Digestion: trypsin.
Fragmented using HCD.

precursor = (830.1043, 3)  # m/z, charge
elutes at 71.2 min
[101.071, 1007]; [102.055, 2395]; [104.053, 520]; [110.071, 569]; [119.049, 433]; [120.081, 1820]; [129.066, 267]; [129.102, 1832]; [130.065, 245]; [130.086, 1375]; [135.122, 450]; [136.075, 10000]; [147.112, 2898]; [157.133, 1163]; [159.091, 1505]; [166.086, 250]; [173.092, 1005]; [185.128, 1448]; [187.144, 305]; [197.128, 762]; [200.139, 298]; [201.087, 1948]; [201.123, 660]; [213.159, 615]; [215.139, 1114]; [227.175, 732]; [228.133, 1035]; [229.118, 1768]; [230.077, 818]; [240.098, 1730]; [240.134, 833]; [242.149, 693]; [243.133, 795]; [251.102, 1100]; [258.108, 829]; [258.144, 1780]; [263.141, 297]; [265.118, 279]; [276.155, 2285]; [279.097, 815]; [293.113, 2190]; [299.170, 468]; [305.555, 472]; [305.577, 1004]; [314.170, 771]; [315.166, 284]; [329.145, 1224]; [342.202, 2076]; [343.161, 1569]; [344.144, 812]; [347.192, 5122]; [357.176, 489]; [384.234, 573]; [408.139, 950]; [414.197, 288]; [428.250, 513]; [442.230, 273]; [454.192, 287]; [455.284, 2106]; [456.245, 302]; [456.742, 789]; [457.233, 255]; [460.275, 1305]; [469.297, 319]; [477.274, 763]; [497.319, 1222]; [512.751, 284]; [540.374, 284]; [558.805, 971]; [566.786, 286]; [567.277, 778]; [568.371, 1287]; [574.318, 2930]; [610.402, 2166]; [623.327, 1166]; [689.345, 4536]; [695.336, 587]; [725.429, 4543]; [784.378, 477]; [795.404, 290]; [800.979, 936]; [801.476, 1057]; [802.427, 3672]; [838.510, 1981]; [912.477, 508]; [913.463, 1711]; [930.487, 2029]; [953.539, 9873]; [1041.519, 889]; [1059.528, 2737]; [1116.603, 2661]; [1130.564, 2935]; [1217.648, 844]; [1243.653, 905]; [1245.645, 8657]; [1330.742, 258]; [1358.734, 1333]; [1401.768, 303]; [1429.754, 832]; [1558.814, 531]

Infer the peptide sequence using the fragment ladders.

The 3+ precursor ion, m/z 830.1043, has neutral mass 2487.291 Da.

y ladder from the C-terminus, baseline water + proton = 19.018:
y1 147.112: +128.094 = K
y2 276.155: +129.043 = E
y3 347.192: +71.037 = A
y4 460.275: +113.083 = L/I
y5 574.318: +114.043 = N
y6 689.345: +115.027 = D
y7 802.427: +113.082 = L/I
y8 930.487: +128.060 = Q
y9 1059.528: +129.041 = E
y10 1130.564: +71.036 = A
y11 1243.653: +113.089 = L/I
Gap between the last y ion and the whole peptide (MH+): 1244.65 = an unassigned stretch

b ladder, read from the N-terminal end, beginning with a proton (1.007):
b? 384.234: +383.227 = an unassigned stretch
b? 497.319: +113.085 = L/I
b? 610.402: +113.083 = L/I
b? 725.429: +115.027 = D
b? 838.510: +113.081 = L/I
b? 953.539: +115.029 = D
b? 1116.603: +163.064 = Y
b? 1245.645: +129.042 = E
b? 1358.734: +113.089 = L/I
b? 1429.754: +71.020 = A
b? 1558.814: +129.060 = E

Reading, N- to C-terminus: <gap 383.227>LLDLDYELAEQLDNLAEK (unresolved stretches are given as masses). I and L are not distinguished.

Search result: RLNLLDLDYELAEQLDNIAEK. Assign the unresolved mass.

- RLN: calculated 383.228, observed 383.227
Total: 2487.286 Da calculated, 2487.291 Da from the precursor.

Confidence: almost certain
Peak labels:
147.11 → y1
276.16 → y2
347.19 → y3
460.28 → y4
574.32 → y5
689.35 → y6
802.43 → y7
930.49 → y8
1059.53 → y9
1130.56 → y10
1243.65 → y11
384.23 → b3
497.32 → b4
610.40 → b5
725.43 → b6
838.51 → b7
953.54 → b8
477.27 → b8²⁺
1116.60 → b9
558.81 → b9²⁺
1245.65 → b10
623.33 → b10²⁺
1358.73 → b11
1429.75 → b12
1558.81 → b13
129.10 → y1-H2O
130.09 → y1-NH3
258.14 → y2-H2O
912.48 → y8-H2O
913.46 → y8-NH3
456.74 → y8-H2O²⁺
457.23 → y8-NH3²⁺
1041.52 → y9-H2O
1217.65 → a10
1330.74 → a11
1401.77 → a12
157.13 → internal LA-CO
173.09 → internal AE-CO
185.13 → internal LA
200.14 → internal LN-CO
201.09 → internal AE
201.12 → internal LD-CO
215.14 → internal EL-CO
227.18 → internal LL
228.13 → internal LN
229.12 → internal LD
230.08 → internal DN
240.10 → internal EQ-H2O
242.15 → internal QL
243.13 → internal EL
251.10 → internal DY-CO
258.11 → internal EQ
265.12 → internal YE-CO
279.10 → internal DY
293.11 → internal YE
299.17 → internal NIA
314.17 → internal ELA
329.15 → internal AEQ
342.20 → internal LLD
343.16 → internal LDN
344.14 → internal DLD
357.18 → internal QLD
408.14 → internal DYE
414.20 → internal DNIA
442.23 → internal LAEQ
455.28 → internal LLDL
456.25 → internal NLLD
101.07 → Imm-Q
102.06 → Imm-E
136.08 → Imm-Y